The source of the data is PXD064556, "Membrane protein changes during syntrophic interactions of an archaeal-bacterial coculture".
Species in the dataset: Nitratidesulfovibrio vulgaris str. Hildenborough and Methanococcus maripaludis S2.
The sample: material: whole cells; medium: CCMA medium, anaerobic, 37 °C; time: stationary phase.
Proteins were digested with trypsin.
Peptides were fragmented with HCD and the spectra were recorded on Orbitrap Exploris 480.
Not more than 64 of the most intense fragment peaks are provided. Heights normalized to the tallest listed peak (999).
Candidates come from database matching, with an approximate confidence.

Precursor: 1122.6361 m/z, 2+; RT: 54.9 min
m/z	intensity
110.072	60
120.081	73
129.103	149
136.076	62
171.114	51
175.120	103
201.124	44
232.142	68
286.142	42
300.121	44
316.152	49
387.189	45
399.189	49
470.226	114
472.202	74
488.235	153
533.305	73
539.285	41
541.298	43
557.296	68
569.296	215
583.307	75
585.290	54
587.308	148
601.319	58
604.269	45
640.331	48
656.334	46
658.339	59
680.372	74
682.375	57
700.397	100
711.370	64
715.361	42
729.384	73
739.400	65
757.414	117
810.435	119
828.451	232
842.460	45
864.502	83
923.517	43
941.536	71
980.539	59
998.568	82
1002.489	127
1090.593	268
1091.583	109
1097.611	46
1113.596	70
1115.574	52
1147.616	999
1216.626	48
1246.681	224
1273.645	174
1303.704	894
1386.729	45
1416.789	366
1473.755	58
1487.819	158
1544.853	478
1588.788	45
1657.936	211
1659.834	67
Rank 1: AVTDTVLGALGVGPEALFSTLGR (90%)
Modified residues: none
Chemical formula: C100H166N26O32
Precursor mass error: +18.5 ppm
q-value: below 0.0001
From protein: Periplasmic [NiFe] hydrogenase large subunit (hynA-1, Q72AS0)
Neutral mass: 2243.258 Da
Peak labels: 175.120 is y1, 232.142 is y2, 533.305 is y5, 680.372 is y6, 864.502 is y8, 1090.593 is y10, 1147.616 is y11, 1246.681 is y12, 1303.704 is y13, 1416.789 is y14, 1487.819 is y15, 1544.853 is y16, 1657.936 is y17, 171.114 is b2, 387.189 is b4, 488.235 is b5, 587.308 is b6, 700.397 is b7, 757.414 is b8, 828.451 is b9, 941.536 is b10, 998.568 is b11, 470.226 is b5-H2O, 569.296 is b6-H2O, 682.375 is b7-H2O, 739.400 is b8-H2O, 810.435 is b9-H2O, 923.517 is b10-H2O, 980.539 is b11-H2O, 201.124 is internal VT, 316.152 is internal VTD, 120.081 is Imm-F